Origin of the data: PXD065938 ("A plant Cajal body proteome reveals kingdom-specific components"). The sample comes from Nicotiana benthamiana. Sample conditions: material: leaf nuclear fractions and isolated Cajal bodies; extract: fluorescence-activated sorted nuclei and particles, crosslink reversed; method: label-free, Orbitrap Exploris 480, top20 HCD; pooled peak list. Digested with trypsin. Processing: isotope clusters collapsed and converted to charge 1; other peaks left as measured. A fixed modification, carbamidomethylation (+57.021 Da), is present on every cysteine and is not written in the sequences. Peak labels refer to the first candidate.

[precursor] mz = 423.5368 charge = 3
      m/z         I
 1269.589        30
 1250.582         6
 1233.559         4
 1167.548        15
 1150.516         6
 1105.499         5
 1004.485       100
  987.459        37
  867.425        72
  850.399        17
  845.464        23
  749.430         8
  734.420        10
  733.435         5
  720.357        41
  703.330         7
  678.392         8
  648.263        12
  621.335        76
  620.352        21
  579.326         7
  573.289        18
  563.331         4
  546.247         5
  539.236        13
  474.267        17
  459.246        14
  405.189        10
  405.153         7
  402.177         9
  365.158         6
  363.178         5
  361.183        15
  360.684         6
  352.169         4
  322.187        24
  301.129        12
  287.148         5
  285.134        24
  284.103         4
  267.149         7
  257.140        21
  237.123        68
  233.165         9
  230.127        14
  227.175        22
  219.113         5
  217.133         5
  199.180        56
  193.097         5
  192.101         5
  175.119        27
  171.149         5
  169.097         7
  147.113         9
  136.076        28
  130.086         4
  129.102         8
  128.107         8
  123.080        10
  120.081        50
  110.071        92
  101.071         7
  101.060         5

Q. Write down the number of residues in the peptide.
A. A total of 9 residues.

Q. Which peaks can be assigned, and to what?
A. 1004.485 = y7 | 110.071 = Imm-H | 867.425 = y6 | 237.123 = a2 | 120.081 = Imm-F | 720.357 = y5 | 987.459 = y7-NH3 | 136.076 = Imm-Y | 175.119 = y1 | 322.187 = y2 | 285.134 = HF internal | 257.140 = HF-CO internal | 573.289 = y4 | 850.399 = y6-NH3 | 1167.548 = y8 | 230.127 = y3^2 | 459.246 = y3 | 539.236 = b8-NH3^2 | 301.129 = YH internal | 402.177 = b3 | 703.330 = y5-NH3 | 360.684 = y5^2 | 1150.516 = y8-NH3 | 287.148 = y4^2 | 546.247 = HFFN internal | 352.169 = y5-NH3^2

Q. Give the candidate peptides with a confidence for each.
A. TYHFFNHFR
Estimated confidence: high

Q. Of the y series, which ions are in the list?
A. y1, y2, y3, y4, y5, y6, y7 and y8.

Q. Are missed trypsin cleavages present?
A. No.

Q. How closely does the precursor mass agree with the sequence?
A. We calculate m/z 423.5368, so the error is -0.1 ppm.

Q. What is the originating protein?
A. Telomerase Cajal body protein 1 (LOC104219074, A0A1U7W037, Nicotiana sylvestris), residues 55 to 63; the same sequence is also encoded elsewhere (other genes: 2).